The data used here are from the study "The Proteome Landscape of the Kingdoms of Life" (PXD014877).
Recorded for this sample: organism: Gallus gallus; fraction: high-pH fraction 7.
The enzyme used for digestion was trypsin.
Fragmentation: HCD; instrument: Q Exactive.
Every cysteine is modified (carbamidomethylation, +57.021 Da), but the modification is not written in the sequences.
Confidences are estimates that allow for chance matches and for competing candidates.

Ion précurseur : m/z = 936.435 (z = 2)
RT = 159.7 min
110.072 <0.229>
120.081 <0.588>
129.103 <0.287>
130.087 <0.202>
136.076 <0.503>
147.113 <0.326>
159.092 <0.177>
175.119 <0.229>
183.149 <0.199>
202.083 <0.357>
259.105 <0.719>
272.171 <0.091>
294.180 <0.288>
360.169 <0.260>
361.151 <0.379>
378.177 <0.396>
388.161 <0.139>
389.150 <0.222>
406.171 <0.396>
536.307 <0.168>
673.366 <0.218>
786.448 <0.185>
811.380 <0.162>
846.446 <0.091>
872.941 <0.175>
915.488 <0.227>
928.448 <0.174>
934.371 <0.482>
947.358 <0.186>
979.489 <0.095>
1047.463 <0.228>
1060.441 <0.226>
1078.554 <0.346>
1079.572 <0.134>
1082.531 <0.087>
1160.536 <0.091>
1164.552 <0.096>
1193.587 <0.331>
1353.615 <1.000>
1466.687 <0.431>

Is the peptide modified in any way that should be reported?
No, none.

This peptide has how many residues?
15 amino acid residues.

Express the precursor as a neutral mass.
1870.855 Da, from (m/z − 1.00728) × 2.

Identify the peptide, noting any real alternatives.
SNGFICDYELHELFK
Conf.: confident, 99%

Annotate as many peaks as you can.
- H immonium, 110.072
- F immonium, 120.081
- y1-H2O, 129.103
- y1-NH3, 130.087
- Y immonium, 136.076
- y1, 147.113
- b2, 202.083
- b3, 259.105
- y2, 294.180
- a4, 378.177
- b4-H2O, 388.161
- b4-NH3, 389.150
- b4, 406.171
- y4, 536.307
- y5, 673.366
- y6, 786.448
- y7, 915.488
- y8, 1078.554
- y9, 1193.587
- y10, 1353.615
- y11, 1466.687

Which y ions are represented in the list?
y1, y2, y4, y5, y6, y7, y8, y9, y10 and y11.